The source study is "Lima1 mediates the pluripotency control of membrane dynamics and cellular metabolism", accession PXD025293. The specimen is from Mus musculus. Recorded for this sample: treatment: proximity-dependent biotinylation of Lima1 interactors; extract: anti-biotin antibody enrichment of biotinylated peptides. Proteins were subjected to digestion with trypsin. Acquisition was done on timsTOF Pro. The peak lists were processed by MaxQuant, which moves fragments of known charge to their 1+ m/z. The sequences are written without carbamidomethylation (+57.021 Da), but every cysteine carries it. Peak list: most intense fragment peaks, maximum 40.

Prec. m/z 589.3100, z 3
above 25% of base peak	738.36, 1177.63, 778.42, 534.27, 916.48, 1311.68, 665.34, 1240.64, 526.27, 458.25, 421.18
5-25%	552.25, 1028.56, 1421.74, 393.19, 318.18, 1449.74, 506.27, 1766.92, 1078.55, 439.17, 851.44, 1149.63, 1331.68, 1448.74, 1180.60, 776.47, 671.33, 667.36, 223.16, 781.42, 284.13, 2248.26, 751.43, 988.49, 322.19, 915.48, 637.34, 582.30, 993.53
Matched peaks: y2+ (318.18) | y4+ (526.27) | y6+ (738.36) | y7+ (851.44) | y8+ (988.49) | b3+ (439.17) | b4+ (552.25) | b5+ (665.34) | b6+ (778.42) | b7+ (915.48) | b7++ (458.25) | b8+ (1028.56) | b10+ (1240.64) | b11+ (1311.68) | b12+ (1448.74) | b13++ (781.42) | a5+ (637.34) | internal AHL (322.19) | internal PDAH (421.18) | internal PDAHL (534.27) | b12+ M+1 (1449.74)
Call: HDWLILHIPDAHLW - 0.99
Mods: none; Monoisotopic mass: 1764.9100 Da; Error: -1.0 ppm; Share of listed intensity explained: 65%; Bond coverage: 10 of 13; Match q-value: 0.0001; From protein: Small ribosomal subunit protein mS29 (Dap3, Q9ER88); Taxon: Mus musculus; Peptide ends: one end was not made by the enzyme; Order not shown by the fragments: H1-W3, P9-D10